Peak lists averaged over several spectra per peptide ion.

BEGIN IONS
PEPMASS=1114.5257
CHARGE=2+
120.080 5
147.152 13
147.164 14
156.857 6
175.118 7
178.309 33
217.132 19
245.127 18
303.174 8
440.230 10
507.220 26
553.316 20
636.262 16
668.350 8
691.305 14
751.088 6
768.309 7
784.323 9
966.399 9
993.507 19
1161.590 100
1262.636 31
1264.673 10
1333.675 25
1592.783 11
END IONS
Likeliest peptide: PFFDEMQATPAPVEDIHGAR
Certainty: 99%
Other candidates: n/a
Mods: none; Elemental formula: C99H146N26O31S; Share of listed intensity explained: 75%; Bond coverage: 12 of 19
Peak annotations: imm(F) 120.080; y1 175.118; a2 217.132; b2 245.127; y3 303.174; y4 440.230; b4 507.220; y5 553.316; b5 636.262; y6 668.350; b8 966.399; y9 993.507; y11 1161.590; y12 1262.636; y13 1333.675; y15 1592.783

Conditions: Taxon: Escherichia coli. Fragmentation by HCD.